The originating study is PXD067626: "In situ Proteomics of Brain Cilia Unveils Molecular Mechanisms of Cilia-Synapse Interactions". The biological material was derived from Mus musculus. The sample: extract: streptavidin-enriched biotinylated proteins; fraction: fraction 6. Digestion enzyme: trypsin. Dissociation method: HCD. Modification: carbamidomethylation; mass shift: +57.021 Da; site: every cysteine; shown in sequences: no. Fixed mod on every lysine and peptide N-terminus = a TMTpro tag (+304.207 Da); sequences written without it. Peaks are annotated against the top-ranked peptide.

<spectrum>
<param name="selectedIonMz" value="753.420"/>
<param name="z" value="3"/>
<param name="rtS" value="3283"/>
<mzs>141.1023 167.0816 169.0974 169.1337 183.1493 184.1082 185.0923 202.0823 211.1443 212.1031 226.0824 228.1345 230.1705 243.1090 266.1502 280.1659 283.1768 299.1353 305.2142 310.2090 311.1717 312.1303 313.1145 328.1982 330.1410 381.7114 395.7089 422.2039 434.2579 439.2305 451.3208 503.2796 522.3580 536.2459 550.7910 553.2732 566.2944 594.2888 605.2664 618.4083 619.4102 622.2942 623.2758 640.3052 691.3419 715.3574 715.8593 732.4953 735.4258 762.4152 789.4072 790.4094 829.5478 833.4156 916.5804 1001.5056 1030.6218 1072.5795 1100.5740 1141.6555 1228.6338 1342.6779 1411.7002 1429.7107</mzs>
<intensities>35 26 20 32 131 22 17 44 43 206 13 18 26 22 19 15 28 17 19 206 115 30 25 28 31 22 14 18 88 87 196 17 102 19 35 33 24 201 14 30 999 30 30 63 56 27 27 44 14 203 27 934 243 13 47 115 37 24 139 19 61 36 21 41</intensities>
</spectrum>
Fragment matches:
internal PA-28	141.1023
internal SP-18	167.0816
internal PA	169.0974
internal PI-28	183.1493
internal PN-28	184.1082
internal SP	185.0923
internal NS	202.0823
internal PI	211.1443
internal PN	212.1031
internal VQ	228.1345
internal QN	243.1090
internal NSP	299.1353
cleaved tag	305.2142
y3^2+	310.2090
internal VPN	311.1717
internal QNS-18	312.1303
internal QNS	330.1410
b1	434.2579
internal PNVQ	439.2305
y1	451.3208
y2	522.3580
internal PNVQN	553.2732
a2	566.2944
b2	594.2888
y3	619.4102
internal PNVQNS	640.3052
b3	691.3419
y4	732.4953
a4	762.4152
b4	790.4094
y5	829.5478
y6	916.5804
b6	1001.5056
y7	1030.6218
a7	1072.5795
b7	1100.5740
y8-17	1141.6555
b8	1228.6338
b9	1342.6779
b10-18	1411.7002
b10	1429.7107
Putative IDs:
#1 ECPVPNVQNSPIPAK - confident
Modified residues: only the fixed ones | Molecular formula: C87[13C]14H166N22[15N]4O29S | Calculated mass: 2257.2386 Da | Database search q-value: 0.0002 | Protein's organism: Mus musculus